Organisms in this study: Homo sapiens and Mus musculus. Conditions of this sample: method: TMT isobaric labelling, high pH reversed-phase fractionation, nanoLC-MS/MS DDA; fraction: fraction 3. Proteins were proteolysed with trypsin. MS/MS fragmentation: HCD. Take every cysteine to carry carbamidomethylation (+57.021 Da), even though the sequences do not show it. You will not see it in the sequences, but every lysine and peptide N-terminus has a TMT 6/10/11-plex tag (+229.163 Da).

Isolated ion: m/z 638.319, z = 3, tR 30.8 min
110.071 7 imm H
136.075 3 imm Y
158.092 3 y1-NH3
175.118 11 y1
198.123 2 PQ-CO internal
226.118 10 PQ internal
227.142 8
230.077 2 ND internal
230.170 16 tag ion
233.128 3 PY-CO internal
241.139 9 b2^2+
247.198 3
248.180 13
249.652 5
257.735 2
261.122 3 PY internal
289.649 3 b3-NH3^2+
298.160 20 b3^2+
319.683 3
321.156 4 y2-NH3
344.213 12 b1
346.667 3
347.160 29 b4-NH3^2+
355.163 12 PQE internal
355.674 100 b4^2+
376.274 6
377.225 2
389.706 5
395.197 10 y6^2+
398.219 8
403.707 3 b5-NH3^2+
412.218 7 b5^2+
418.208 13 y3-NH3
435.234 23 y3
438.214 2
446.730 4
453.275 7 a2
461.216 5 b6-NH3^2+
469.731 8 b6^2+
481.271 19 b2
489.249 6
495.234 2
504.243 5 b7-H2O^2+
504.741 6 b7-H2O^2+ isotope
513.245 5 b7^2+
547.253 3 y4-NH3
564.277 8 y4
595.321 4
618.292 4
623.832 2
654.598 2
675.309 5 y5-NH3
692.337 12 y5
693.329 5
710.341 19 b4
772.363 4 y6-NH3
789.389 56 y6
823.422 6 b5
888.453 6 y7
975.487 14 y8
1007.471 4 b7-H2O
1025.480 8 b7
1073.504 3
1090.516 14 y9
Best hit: NHNDLN[+0.9840]SVPQEPYR
Probability: 0.99
Formula: C79[13C]4H126N23[15N]O28 | Bonds covered: 12 of 13 | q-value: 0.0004 | Protein's organism: Mus musculus